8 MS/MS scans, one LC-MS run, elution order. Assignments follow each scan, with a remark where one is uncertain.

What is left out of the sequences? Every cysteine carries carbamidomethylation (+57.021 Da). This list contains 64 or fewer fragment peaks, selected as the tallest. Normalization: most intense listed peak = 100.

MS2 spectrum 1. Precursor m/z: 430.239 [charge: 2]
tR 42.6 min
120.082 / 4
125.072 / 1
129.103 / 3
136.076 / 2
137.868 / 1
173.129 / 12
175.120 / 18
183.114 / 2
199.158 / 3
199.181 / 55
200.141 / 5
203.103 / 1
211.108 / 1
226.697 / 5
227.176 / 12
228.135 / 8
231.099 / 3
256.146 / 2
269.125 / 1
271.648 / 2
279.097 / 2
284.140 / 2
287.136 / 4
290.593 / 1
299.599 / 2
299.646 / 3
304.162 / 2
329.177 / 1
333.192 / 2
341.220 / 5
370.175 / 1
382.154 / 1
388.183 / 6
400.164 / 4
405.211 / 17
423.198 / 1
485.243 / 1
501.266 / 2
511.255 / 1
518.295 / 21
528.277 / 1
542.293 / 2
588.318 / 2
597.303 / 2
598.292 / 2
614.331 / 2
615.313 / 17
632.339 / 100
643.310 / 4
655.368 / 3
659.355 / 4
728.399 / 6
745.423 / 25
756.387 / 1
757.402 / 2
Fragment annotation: y1+ = 175.120 | a2+ = 200.141 | int TE-CO = 203.103 | b2-NH3+ = 211.108 | b2+ = 228.135 | int TE = 231.099 | y2-NH3+ = 287.136 | y2+ = 304.162 | y3-NH3+ = 388.183 | y3+ = 405.211 | y5-H2O+ = 614.331 | y6-NH3+ = 728.399
Proposed peptides:
#1 NIRATER, 0.55
#2 NIQLESR, 0.10
The evidence is split between these peptides.

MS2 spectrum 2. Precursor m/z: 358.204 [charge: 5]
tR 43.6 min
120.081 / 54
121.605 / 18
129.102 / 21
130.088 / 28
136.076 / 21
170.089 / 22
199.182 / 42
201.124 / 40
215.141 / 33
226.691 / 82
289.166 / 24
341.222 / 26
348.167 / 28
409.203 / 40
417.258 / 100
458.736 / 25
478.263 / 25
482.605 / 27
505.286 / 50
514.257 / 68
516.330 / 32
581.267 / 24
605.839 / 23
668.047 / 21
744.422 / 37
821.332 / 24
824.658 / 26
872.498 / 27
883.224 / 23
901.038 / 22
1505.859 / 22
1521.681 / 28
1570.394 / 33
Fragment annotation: y1-H2O+ = 129.102 | y1-NH3+ = 130.088 | a2+ = 215.141 | y3+ = 417.258 | y12+++ = 482.605 | y8++ = 505.286 | y4+ = 516.330 | y6+ = 744.422 | y7+ = 872.498
Proposed peptides:
#1 LEVHVSLHQDLVNRK, 0.90

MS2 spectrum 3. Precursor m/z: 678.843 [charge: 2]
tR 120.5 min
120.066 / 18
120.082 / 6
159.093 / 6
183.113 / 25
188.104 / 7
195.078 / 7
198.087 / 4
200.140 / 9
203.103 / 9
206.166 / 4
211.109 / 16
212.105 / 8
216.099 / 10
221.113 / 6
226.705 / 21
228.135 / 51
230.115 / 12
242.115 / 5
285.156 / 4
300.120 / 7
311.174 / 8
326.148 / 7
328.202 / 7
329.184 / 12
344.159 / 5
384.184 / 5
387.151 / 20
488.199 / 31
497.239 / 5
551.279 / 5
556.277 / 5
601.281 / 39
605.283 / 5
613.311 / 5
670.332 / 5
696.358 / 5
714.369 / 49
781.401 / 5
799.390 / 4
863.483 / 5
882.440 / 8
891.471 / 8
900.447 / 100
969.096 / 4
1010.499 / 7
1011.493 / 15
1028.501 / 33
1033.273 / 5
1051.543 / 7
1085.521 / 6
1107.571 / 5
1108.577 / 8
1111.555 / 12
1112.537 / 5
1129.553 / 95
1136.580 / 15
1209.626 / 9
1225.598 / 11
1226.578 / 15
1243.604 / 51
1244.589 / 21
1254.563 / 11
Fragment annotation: -
Proposed peptides: unknown

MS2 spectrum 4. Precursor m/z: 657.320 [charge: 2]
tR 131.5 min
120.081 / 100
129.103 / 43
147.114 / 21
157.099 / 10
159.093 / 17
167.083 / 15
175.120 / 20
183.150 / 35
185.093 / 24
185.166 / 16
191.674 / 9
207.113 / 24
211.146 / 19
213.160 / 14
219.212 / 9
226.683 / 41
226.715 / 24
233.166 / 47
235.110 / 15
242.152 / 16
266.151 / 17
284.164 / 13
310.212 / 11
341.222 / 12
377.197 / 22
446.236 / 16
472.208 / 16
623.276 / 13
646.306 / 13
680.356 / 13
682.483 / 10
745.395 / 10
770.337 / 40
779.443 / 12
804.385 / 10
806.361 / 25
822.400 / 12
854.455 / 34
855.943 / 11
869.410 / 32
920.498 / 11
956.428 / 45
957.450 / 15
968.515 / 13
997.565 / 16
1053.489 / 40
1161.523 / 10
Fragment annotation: immonium F = 120.081 | y1+ = 175.120 | a2+ = 233.166 | int PSV-H2O = 266.151 | int PSV = 284.164 | y3+ = 377.197 | y5+ = 623.276 | y6+ = 770.337 | y7+ = 869.410 | y8+ = 956.428 | y9+ = 1053.489
Proposed peptides:
#1 FLPSVFMDAMR, 0.95

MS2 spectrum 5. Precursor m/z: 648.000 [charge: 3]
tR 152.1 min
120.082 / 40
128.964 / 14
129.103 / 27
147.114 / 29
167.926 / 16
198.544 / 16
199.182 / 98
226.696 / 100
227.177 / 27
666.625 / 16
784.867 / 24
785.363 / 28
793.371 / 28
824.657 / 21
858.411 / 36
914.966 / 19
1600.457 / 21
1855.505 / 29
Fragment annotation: -
Proposed peptides: unassigned

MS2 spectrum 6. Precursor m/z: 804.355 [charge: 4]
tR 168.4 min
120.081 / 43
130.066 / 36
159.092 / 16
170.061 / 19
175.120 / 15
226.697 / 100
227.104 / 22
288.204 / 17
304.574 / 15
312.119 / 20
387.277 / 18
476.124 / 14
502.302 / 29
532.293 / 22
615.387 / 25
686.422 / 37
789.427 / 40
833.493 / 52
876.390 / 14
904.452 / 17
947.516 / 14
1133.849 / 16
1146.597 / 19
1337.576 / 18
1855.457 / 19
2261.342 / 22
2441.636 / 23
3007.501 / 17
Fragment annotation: -
Proposed peptides: none found

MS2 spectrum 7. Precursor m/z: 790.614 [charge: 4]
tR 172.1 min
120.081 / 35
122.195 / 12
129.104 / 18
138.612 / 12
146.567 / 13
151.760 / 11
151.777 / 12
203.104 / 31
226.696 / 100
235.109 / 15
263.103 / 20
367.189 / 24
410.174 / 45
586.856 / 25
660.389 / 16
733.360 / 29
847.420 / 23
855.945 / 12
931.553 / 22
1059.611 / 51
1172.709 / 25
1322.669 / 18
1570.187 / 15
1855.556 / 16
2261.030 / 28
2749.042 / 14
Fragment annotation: -
Proposed peptides: unknown

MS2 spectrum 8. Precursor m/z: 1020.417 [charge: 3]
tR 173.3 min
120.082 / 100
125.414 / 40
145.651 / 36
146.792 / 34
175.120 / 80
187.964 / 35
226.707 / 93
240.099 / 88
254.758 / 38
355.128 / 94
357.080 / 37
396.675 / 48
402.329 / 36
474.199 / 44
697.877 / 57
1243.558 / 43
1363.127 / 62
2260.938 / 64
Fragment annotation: -
Proposed peptides: unassigned

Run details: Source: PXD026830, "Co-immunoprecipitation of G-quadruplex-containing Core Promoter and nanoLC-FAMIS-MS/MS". Organism of origin: Homo sapiens. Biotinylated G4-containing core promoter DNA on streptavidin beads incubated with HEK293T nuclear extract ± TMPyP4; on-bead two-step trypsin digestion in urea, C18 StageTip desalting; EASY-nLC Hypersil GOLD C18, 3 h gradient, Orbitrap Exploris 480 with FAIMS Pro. The sample: strain: HEK293T; material: nuclear extract; extract: pull-down with biotinylated G4-containing core promoter DNA; treatment: vehicle (DMSO). Cleavage enzyme: trypsin. Acquisition: HCD on Orbitrap Exploris 480.